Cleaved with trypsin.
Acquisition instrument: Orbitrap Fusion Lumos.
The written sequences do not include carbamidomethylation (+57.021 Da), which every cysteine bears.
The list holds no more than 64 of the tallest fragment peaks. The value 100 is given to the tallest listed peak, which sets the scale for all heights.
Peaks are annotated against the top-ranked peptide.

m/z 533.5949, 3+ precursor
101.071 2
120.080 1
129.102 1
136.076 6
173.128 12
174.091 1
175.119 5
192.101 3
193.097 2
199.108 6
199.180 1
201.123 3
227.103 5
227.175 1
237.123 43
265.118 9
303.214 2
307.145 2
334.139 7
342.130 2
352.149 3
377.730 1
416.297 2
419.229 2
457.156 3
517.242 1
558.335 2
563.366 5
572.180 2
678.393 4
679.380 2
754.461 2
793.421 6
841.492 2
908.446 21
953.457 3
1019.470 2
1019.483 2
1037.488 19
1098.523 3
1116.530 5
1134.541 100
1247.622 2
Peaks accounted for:
ion	m/z
y1 +R	175.119
y2 +K	303.214
y3 +I	416.297
y4 +F	563.366
y5 +D	678.393
y6 +D	793.421
y7 +D	908.446
y8 +E	1037.488
y9 +P	1134.541
y10 +L	1247.622
b2 +TY	265.118
b3 +S	352.149
y8-18	1019.483
y9-18	1116.530
b3-18	334.139
a2	237.123
int(SL-28)	173.128
int(PE-28)	199.108
int(SL)	201.123
int(PE)	227.103
int(PED)	342.130
int(PEDD)	457.156
int(PEDDD)	572.180
Imm-F	120.080
Imm-Y	136.076
Call: TYSLPEDDDFIKR
Assignment confidence: 99%
Alternative assignments: none in contention
Modified residues: none
Molecular formula: C71H107N17O25
Calculated mass: 1597.7624 Da
Precursor mass error: +0.3 ppm
Matched intensity: 89%
Bond coverage: 11 of 12
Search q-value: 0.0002
Residues whose order the peaks leave open: T1-Y2